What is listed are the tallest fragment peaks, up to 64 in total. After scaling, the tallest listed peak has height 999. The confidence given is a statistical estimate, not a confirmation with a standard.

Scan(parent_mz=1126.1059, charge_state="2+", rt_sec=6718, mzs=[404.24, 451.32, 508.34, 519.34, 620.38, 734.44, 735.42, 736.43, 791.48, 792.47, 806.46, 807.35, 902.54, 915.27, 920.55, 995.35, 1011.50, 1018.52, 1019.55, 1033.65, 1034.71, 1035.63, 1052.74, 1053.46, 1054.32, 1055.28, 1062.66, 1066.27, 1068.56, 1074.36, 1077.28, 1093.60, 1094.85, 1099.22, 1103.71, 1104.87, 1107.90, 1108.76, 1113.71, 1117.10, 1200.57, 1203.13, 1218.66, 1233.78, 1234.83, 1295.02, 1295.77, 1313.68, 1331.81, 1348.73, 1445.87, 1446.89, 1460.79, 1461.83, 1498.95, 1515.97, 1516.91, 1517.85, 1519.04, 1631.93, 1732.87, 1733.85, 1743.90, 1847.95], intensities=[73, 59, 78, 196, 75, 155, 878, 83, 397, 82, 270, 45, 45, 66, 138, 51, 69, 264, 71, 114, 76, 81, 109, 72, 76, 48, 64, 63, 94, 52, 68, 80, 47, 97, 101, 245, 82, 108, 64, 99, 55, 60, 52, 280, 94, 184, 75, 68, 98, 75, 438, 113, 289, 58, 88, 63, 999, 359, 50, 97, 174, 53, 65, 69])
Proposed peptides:
1) [TMTpro]-VDTN[Deamidated]APDLSLEGPEGK[TMTpro] | 99%
Formula: C85[13C]14H161N19[15N]4O35
Calculated monoisotopic mass: 2250.1877 Da
Precursor mass error: +4.3 ppm
Explained intensity: 73%
Bond coverage: 13 of 15
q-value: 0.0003
Taxon: Homo sapiens
Neutral mass: 2250.197 Da
Order not fixed by the main ion series: L8-S9, P13-E14
Labelled peaks:
  451.32 y1+
  508.34 y2+
  734.44 y4+
  791.48 y5+
  920.55 y6+
  1033.65 y7+
  1233.78 y9+
  1348.73 y10+
  1445.87 y11+
  1516.91 y12+
  1631.93 y13+
  1732.87 y14+
  1847.95 y15+
  404.24 b1+
  519.34 b2+
  735.42 b4+
  806.46 b5+
  1018.52 b7+
  1218.66 b9+
  1331.81 b10+
  1460.79 b11+
  1743.90 b14+
  902.54 y6-H2O+
  1498.95 y12-H2O+
  1113.71 b8-H2O+
  1200.57 b9-H2O+
  1313.68 b10-H2O+
  1103.71 y8-NH3+ or a8+
  1117.10 precursor-H2O++
  736.43 b4+ isotope
  792.47 y5+ isotope
  807.35 b5+ isotope
  1019.55 b7+ isotope
  1034.71 y7+ isotope
  1234.83 y9+ isotope
  1446.89 y11+ isotope
  1461.83 b11+ isotope
  1733.85 y14+ isotope

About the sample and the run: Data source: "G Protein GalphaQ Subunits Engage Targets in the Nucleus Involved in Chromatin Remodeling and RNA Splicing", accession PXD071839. Taxon: Homo sapiens. Conditions of this sample: strain: HEK293A; material: cells; extract: streptavidin pulldown of biotinylated proteins; multiplexed conditions: Galphaq(Q209L)-TurboID, Galphaq(wild type)-TurboID, TurboID-CaaX control. The sample was digested using trypsin. Measured on Orbitrap Fusion (CID). Fragment tolerance: 0.5 m/z.